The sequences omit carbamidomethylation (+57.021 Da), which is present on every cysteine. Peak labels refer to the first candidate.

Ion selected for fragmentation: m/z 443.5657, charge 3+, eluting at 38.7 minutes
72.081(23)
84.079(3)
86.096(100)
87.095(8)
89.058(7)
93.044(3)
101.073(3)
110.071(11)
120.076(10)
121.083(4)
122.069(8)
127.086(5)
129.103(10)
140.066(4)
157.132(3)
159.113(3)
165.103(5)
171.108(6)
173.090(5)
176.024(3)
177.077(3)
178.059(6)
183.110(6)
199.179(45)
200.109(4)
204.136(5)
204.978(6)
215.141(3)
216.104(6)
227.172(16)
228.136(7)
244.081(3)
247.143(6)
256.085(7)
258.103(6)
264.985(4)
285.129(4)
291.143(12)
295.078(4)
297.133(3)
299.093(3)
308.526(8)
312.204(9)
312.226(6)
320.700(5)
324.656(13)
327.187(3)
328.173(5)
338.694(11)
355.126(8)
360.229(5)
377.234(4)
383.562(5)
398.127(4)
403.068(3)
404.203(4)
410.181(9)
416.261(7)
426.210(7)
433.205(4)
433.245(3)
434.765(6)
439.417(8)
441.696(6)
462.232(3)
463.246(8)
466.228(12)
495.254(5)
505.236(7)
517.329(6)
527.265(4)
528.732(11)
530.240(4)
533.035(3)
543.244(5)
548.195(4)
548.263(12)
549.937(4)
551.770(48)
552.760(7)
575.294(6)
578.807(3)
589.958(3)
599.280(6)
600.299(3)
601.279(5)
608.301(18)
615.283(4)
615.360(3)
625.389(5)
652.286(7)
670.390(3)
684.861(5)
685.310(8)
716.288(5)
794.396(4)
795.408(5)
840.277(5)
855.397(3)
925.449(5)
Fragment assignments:
mz,ion
204.136,y2 +GK
433.245,y5 +AAS
548.263,y6 +D
794.396,y8 +FV
466.228,y9^2 +H
551.770,y11^2 +NG
608.301,y12^2 +I
227.172,b2 +LI
129.103,y1-H2O
173.090,y4-NH3^2
543.244,y11-NH3^2
199.179,a2
433.205,internal-FVDA
72.081,V immonium
84.079,K-NH3 immonium
86.096,L/I immonium
110.071,H immonium
Top candidate: LINGHFVDAASGK - highly likely, 85%; alternatively another sequence or form - less likely, 15%
Modified residues: none | Elemental formula: C59H93N17O18 | Calculated mass: 1327.6884 Da | Error: -9.9 ppm | Matched intensity: 42% | Bonds covered: 7 of 12 | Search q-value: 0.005 | Protein: aldehyde dehydrogenase (NAD(+)) (L484_014994, W9RMT5) | Cleavage: one end was not made by the enzyme | Residues whose order the peaks leave open: N3-G4, F6-V7, A9-S11, G12-K13

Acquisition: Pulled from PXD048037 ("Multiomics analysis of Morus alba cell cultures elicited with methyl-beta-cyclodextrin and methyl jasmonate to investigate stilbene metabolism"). The sample comes from Morus alba. Protein cleavage by trypsin. The peptide ions were fragmented by CID; the mass spectrometer was 6550 iFunnel Q-TOF LC/MS.